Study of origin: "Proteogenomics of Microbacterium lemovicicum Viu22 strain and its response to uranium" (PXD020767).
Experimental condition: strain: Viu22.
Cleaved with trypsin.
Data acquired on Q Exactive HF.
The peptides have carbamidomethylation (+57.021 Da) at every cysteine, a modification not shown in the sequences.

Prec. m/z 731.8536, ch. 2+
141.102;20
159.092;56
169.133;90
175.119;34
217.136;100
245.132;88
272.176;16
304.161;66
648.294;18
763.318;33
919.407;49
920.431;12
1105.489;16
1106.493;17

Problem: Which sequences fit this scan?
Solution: LMLWGVDATGDER (prob. 99%)

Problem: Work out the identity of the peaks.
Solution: a2 at 217.136; b2 at 245.132; y2 at 304.161; imm. W at 159.092; y9 at 919.407; y1 at 175.119; y7 at 763.318; y6 at 648.294; y10 isotope at 1106.493; y10 at 1105.489

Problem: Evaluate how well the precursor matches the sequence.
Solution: Expected m/z 731.8534; deviation +0.3 ppm.

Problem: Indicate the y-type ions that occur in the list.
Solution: y1, y2, y6, y7, y9 and y10.

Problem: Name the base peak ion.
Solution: m/z 217.136, ion a2, the first 2 residues (LM), charge 1+, minus CO.

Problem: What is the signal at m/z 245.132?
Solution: m/z 245.132: b2, the first 2 residues (LM), charge 1+.